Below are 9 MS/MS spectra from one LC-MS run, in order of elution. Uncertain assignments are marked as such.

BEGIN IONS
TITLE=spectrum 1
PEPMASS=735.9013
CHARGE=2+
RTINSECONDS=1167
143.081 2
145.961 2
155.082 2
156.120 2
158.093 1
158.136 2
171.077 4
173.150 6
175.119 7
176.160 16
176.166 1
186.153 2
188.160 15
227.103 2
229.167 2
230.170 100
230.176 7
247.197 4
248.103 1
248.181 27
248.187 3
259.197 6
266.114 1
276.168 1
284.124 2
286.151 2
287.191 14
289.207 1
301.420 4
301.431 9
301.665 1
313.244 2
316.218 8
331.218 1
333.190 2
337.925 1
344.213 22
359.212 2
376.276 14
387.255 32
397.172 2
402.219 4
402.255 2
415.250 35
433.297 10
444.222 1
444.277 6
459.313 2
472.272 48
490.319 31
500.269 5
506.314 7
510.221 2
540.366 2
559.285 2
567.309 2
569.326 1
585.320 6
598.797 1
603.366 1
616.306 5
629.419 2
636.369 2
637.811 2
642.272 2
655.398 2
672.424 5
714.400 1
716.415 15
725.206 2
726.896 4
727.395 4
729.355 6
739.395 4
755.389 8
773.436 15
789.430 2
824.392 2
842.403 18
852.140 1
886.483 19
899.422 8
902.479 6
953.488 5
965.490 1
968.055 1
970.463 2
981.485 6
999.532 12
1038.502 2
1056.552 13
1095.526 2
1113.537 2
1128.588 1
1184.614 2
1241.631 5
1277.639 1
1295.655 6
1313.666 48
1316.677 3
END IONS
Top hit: [TMT6plex]-GGAGP[Oxidation]P[Oxidation]GPEGGK[TMT6plex]
P(correct): 75%
Assigned peaks: internal GP[Oxidation]-CO 143.081, internal GP 155.082, internal GP[Oxidation] 171.077, internal P[Oxidation]P[Oxidation] 227.103, tag ion 230.170, a1+ 259.197, internal GP[Oxidation]P[Oxidation] 284.124, b1+ 287.191, a2+ 316.218, b2+ 344.213, y1+ 376.276, a3+ 387.255, internal P[Oxidation]GPE 397.172, b3+ 415.250, y2+ 433.297, a4+ 444.277, b4+ 472.272, y3+ 490.319, y8++ 500.269, internal P[Oxidation]P[Oxidation]GPE 510.221, b5-H2O+ 567.309, b5+ 585.320, y5+ 716.415, parent-H2O++ 726.896, parent-NH3++ 727.395, b7+ 755.389, y6+ 773.436, y7+ 886.483, a9+ 953.488, b9+ 981.485, y8+ 999.532, b10+ 1038.502, y9+ 1056.552, b11+ 1095.526, y11+ 1184.614

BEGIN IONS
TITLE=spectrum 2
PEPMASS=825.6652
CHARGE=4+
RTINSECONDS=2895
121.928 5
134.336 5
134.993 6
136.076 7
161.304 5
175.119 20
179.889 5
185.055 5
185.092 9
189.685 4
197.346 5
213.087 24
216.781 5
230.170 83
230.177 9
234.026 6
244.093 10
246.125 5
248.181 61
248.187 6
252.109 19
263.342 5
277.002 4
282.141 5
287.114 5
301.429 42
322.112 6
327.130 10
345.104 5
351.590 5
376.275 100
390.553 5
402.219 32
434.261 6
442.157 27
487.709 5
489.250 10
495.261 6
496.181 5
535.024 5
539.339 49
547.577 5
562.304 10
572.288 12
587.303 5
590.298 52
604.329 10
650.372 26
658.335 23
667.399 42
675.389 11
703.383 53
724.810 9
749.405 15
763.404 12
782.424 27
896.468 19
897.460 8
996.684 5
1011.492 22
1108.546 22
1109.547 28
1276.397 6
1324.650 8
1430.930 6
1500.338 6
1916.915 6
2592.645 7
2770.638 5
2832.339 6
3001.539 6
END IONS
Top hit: [TMT6plex]-GDSTLPMNRNPLHNEDGLPN[Deamidated]NDQYK[TMT6plex] picked at isotope +1
P(correct): 75%
Lower-ranked matches: [TMT6plex]-GDSTLPMNRNPLHNEDGLPNN[Deamidated]DQYK[TMT6plex] picked at isotope +1 (confidence 15%)
Assigned peaks under the best match: imm(Y) 136.076, internal PN[Deamidated]-CO 185.092, internal PN[Deamidated] 213.087, tag ion 230.170, internal NE 244.093, internal HN 252.109, internal PN[Deamidated]N 327.130, internal N[Deamidated]ND 345.104, y1+ 376.275, b2+ 402.219, internal PN[Deamidated]ND 442.157, b3+ 489.250, internal HNED 496.181, y2+ 539.339, a4+ 562.304, b4-H2O+ 572.288, b4+ 590.298, y3-NH3+ 650.372, b10++ 658.335, y3+ 667.399, a5+ 675.389, b5+ 703.383, b12++ 763.404, y4+ 782.424, y5+ 896.468, y6+ 1011.492, y7+ 1108.546, y7+ isotope 1109.547

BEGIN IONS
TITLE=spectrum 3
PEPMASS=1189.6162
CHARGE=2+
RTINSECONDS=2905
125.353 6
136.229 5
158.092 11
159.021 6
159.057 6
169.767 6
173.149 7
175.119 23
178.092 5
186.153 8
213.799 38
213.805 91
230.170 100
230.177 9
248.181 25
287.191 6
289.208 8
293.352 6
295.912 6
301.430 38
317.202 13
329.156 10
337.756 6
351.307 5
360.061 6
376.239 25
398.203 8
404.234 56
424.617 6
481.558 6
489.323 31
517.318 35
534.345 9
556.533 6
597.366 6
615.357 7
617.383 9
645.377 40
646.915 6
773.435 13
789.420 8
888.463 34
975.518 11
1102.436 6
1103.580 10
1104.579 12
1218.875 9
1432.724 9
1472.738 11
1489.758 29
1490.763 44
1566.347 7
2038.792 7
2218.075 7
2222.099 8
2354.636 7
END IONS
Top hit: [TMT6plex]-SSLQQDGTVEQSVSSGLVNGR picked at isotope +1
P(correct): 99%
Assigned peaks: y1-NH3+ 158.092, y1+ 175.119, tag ion 230.170, a1+ 289.208, b1+ 317.202, y3-NH3+ 329.156, a2+ 376.239, b2+ 404.234, a3+ 489.323, b3+ 517.318, y6+ 615.357, a4+ 617.383, b4+ 645.377, b5+ 773.435, y8+ 789.420, b6+ 888.463, y10+ 975.518, y11+ 1103.580, y11+ isotope 1104.579, y15-NH3+ 1472.738

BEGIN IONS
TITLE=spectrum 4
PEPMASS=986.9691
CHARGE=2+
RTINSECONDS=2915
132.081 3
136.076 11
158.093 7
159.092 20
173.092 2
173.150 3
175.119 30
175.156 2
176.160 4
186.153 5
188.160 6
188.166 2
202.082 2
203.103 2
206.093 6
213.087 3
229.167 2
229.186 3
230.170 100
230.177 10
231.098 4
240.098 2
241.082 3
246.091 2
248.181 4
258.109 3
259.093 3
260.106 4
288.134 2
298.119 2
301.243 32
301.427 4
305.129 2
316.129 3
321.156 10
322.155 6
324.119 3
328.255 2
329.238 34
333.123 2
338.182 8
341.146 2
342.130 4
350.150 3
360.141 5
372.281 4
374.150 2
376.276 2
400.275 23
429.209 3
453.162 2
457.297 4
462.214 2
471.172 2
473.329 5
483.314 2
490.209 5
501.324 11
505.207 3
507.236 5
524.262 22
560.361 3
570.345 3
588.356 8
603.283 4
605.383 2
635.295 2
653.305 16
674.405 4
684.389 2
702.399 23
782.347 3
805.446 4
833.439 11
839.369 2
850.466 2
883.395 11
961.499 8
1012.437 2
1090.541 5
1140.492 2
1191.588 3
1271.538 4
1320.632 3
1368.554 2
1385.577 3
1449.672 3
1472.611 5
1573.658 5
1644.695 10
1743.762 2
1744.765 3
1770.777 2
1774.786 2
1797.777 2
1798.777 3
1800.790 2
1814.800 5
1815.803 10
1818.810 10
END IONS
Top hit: [TMT6plex]-VATSNMQETEEWYR
P(correct): 99%
Assigned peaks: imm(Y) 136.076, y1-NH3+ 158.093, imm(W) 159.092, internal AT 173.092, y1+ 175.119, internal SN 202.082, internal ET-CO 203.103, internal ET-H2O 213.087, tag ion 230.170, internal ET 231.098, internal QE-H2O 240.098, internal EE-H2O 241.082, internal NM 246.091, internal QE 258.109, internal EE 259.093, internal MQ 260.106, internal EW-CO 288.134, internal EW-H2O 298.119, a1+ 301.243, internal EW 316.129, y2-NH3+ 321.156, internal WY-CO 322.155, b1+ 329.238, internal SNM 333.123, y2+ 338.182, internal ETE-H2O 342.130, internal WY 350.150, internal ETE 360.141, a2+ 372.281, internal NMQ 374.150, b2+ 400.275, a3+ 473.329, b3-H2O+ 483.314, b3+ 501.324, y3-NH3+ 507.236, y3+ 524.262, a4+ 560.361, b4-H2O+ 570.345, b4+ 588.356, y4-H2O+ 635.295, y4+ 653.305, a5+ 674.405, b5-H2O+ 684.389, b5+ 702.399, y5+ 782.347, a6+ 805.446, b6+ 833.439, y6+ 883.395, b7+ 961.499, y7+ 1012.437, b8+ 1090.541, y8+ 1140.492, b9+ 1191.588, y9+ 1271.538, b10+ 1320.632, y10-NH3+ 1368.554, y10+ 1385.577, b11+ 1449.672, y11+ 1472.611, y12+ 1573.658, y13+ 1644.695

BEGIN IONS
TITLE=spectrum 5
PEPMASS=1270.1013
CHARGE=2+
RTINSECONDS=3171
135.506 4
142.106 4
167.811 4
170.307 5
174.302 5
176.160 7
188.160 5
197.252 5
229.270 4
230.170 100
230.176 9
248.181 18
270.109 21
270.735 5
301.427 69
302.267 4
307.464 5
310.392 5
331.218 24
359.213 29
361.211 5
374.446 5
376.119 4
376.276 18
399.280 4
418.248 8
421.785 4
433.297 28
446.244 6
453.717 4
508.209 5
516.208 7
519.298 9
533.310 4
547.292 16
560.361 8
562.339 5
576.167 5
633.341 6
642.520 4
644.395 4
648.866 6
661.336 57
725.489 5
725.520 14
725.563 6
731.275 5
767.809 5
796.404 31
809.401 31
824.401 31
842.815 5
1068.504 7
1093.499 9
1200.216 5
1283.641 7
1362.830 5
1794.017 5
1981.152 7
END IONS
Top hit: [TMT6plex]-ESTNYPGDYTLC[Carbamidomethyl]VSC[Carbamidomethyl]EGK[TMT6plex] picked at isotope +1
P(correct): 99%
Assigned peaks: tag ion 230.170, internal PGD 270.109, a1+ 331.218, b1+ 359.213, y1+ 376.276, a2+ 418.248, y2+ 433.297, b2+ 446.244, a3+ 519.298, b3+ 547.292, y3+ 562.339, a4+ 633.341, b4+ 661.336, a5+ 796.404, y5+ 809.401, b5+ 824.401, y7+ 1068.504, b8+ 1093.499

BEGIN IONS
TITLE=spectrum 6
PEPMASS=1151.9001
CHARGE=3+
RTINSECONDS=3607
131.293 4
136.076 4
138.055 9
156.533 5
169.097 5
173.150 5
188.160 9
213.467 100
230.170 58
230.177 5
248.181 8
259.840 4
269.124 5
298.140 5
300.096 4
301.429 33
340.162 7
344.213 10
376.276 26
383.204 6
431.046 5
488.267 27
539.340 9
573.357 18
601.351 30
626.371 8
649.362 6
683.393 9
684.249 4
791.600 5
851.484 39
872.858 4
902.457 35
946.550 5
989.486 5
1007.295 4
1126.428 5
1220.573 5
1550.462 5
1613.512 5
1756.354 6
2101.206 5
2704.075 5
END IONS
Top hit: [TMT6plex]-NSGIWDSPELDRNPAEEASSSEPAGSYK[TMT6plex] picked at isotope +2
P(correct): 90%
Assigned peaks: imm(Y) 136.076, tag ion 230.170, internal PAE 298.140, b1+ 344.213, y1+ 376.276, b3+ 488.267, y2+ 539.340, a4+ 573.357, b4+ 601.351, y3+ 626.371, y4+ 683.393, y6+ 851.484, b6+ 902.457, b7+ 989.486

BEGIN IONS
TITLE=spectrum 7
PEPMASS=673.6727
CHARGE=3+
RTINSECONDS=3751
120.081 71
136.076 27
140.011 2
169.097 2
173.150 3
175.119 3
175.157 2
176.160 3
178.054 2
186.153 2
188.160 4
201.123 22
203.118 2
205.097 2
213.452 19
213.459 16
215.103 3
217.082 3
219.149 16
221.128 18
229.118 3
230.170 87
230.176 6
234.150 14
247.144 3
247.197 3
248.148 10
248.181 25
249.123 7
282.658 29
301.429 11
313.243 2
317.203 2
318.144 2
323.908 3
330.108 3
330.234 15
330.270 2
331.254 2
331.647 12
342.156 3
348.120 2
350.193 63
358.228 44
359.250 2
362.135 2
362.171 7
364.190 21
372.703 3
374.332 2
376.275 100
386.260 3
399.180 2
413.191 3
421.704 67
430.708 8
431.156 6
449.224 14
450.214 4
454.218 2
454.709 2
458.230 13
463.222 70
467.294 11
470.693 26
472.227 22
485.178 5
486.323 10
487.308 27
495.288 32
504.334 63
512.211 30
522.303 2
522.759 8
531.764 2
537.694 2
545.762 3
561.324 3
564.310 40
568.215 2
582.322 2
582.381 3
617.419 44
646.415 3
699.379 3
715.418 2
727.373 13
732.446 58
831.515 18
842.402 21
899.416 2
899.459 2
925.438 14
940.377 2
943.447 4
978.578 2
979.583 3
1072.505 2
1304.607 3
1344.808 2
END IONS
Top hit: [TMT6plex]-QHS[Phospho]YDTFVDLQK[TMT6plex]
P(correct): 99%
Assigned peaks: imm(F) 120.081, imm(Y) 136.076, internal DL-CO 201.123, internal VD 215.103, internal DT 217.082, internal FV-CO 219.149, internal TF-CO 221.128, internal DL 229.118, tag ion 230.170, internal FV 247.144, b2++ 248.148, internal TF 249.123, b3-H3PO4++ 282.658, a1+ 330.234, b3++ 331.647, b1+ 358.228, y1-NH3+ 359.250, internal FVD 362.171, b4-H3PO4++ 364.190, y1+ 376.275, b5-H3PO4++ 421.704, internal DTFV 463.222, a2+ 467.294, b5++ 470.693, b6-H3PO4++ 472.227, y2-H2O+ 486.323, y2-NH3+ 487.308, b2+ 495.288, y2+ 504.334, b6-H2O++ 512.211, b7-H3PO4++ 545.762, b3-H3PO4+ 564.310, y3+ 617.419, y4-NH3+ 715.418, b4-H3PO4+ 727.373, y4+ 732.446, y5+ 831.515, b5-H3PO4+ 842.402, b5+ 940.377, b6-H3PO4+ 943.447, y6+ 978.578, y6+ isotope 979.583, b9-H3PO4+ 1304.607

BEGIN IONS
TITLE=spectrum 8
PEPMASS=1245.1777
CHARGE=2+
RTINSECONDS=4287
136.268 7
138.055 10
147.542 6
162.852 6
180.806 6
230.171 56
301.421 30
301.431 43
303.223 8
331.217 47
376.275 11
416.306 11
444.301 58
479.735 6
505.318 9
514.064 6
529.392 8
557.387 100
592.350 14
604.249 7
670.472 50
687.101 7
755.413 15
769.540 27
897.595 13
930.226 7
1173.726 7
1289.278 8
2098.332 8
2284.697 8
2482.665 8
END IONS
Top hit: [TMT6plex]-TLLLVQQASSQSM[Oxidation]TYSEK[TMT6plex] picked at isotope +1
P(correct): 98%
Assigned peaks: tag ion 230.171, a1+ 303.223, b1+ 331.217, y1+ 376.275, a2+ 416.306, b2+ 444.301, y2+ 505.318, a3+ 529.392, b3+ 557.387, y3+ 592.350, b4+ 670.472, y4+ 755.413, b5+ 769.540, b6+ 897.595

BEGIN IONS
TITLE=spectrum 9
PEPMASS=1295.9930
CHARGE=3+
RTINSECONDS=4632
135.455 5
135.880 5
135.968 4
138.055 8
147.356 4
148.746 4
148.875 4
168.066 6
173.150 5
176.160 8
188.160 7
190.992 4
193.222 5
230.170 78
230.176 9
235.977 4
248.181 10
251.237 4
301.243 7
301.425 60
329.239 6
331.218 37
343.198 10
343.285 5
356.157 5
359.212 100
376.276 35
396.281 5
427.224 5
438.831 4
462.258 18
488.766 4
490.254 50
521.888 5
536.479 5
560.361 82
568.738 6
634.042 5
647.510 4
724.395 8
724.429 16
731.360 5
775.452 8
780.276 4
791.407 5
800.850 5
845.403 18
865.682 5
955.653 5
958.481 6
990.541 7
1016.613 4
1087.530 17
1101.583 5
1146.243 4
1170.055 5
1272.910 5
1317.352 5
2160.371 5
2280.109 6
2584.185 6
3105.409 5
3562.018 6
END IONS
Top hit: [TMT6plex]-EMPGSNIESSPEVEERPAVLSALDQSQSQPSK[TMT6plex] picked at isotope +1
P(correct): 85%
Assigned peaks: tag ion 230.170, a1+ 331.218, internal PGSN 356.157, b1+ 359.212, y1+ 376.276, a2+ 462.258, b2+ 490.254, y3+ 560.361, b5+ 731.360, y5+ 775.452, b6+ 845.403, b7+ 958.481, y7+ 990.541, b8+ 1087.530, y8-NH3+ 1101.583

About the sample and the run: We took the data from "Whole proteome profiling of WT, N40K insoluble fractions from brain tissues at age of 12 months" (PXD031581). The sample analysed here came from Mus musculus. Conditions of this sample: run type: fraction series; material: hippocampus; time: 12 months of age; extract: RIPA-insoluble fraction (8 M urea, 2% SDS); tmt mix: wild type and N40K transgenic; fraction: 32. The proteins underwent trypsin digestion. Tandem mass spectra were obtained on Q Exactive HF by means of HCD fragmentation.